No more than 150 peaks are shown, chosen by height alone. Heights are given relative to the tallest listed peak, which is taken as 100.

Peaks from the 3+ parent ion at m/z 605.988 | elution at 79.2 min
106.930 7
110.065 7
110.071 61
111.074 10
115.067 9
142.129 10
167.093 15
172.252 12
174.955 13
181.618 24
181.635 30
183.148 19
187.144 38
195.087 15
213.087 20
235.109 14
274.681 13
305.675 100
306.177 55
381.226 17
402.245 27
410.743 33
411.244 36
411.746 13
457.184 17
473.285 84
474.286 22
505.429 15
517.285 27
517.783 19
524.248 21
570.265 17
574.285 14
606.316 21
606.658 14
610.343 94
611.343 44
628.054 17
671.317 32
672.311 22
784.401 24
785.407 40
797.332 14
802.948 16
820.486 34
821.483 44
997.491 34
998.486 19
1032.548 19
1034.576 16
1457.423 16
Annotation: 402.245: y4 | 473.285: y5 | 610.343: y6 | 305.675: y6++ | 820.486: y8 | 410.743: y8++ | 524.248: b5 | 671.317: b6 | 784.401: b7 | 187.144: a2 | 167.093: internal GH-CO | 195.087: internal GH | 213.087: internal PD | 457.184: internal GHDF | 110.071: imm(H) | 111.074: imm(H) 13C | 306.177: y6++ 13C | 474.286: y5 13C | 611.343: y6 13C
Hits:
#1 TLGHDFIPDPIHAGGLR [strong, 90%]
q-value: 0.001; Peptide ends: one end was not made by the enzyme

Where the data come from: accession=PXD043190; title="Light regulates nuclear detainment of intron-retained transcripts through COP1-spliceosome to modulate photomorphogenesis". Sample source (organism): Arabidopsis thaliana. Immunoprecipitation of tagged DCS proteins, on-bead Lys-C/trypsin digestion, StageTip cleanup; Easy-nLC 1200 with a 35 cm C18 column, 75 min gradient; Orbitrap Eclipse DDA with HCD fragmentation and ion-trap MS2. Conditions of this sample: genotype: DCS3 overexpression (HA tag); treatment: immunoprecipitation bait DCS3 (HA tag). The digest was prepared with trypsin. Fragmentation by HCD.